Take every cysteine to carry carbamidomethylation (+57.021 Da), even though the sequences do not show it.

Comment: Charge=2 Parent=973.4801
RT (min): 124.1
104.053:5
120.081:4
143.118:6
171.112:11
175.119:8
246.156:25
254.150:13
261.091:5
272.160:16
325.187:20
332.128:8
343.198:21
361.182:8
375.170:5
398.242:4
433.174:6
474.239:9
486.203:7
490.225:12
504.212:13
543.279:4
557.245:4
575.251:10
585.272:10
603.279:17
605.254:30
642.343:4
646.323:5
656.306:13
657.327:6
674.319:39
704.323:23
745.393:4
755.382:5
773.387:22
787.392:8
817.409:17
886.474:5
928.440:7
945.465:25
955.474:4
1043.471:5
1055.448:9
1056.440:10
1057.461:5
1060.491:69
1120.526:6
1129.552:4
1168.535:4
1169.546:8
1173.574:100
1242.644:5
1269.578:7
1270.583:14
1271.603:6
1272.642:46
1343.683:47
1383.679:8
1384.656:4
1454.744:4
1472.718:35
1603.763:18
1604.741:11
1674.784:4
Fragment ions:
m/z 175.12: y1 +R
m/z 246.16: y2 +A
m/z 361.18: y3 +D
m/z 490.23: y4 +E
m/z 605.25: y5 +D
m/z 704.32: y6 +V
m/z 817.41: y7 +L
m/z 945.47: y8 +Q
m/z 1060.49: y9 +D
m/z 1173.57: y10 +L
m/z 1272.64: y11 +V
m/z 1343.68: y12 +A
m/z 1472.72: y13 +E
m/z 1603.76: y14 +M
m/z 1674.78: y15 +A
m/z 171.11: b2 +AV
m/z 272.16: b3 +T
m/z 343.20: b4 +A
m/z 474.24: b5 +M
m/z 603.28: b6 +E
m/z 674.32: b7 +A
m/z 773.39: b8 +V
m/z 886.47: b9 +L
m/z 1129.55: b11 +DQ
m/z 1242.64: b12 +L
m/z 928.44: y8-NH3
m/z 1043.47: y9-NH3
m/z 254.15: b3-H2O
m/z 325.19: b4-H2O
m/z 585.27: b6-H2O
m/z 656.31: b7-H2O
m/z 755.38: b8-H2O
m/z 143.12: a2
m/z 646.32: a7
m/z 745.39: a8
m/z 261.09: int. ME
m/z 332.13: int. AME
m/z 433.17: int. TAME
m/z 104.05: Imm-M
Proposed peptides:
1. AVTAMEAVLDQLVDEDAR, probability 0.99
PTMs: none
Elemental formula: C81H136N22O31S
Calculated monoisotopic mass: 1944.9463 Da
Bond coverage: 16 of 17
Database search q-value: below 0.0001
Precursor neutral mass: 1944.946 Da
Order not shown by the fragments: A1-V2

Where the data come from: Proteolytic enzyme: trypsin. Fragmentation: HCD; instrument: Orbitrap Exploris 480.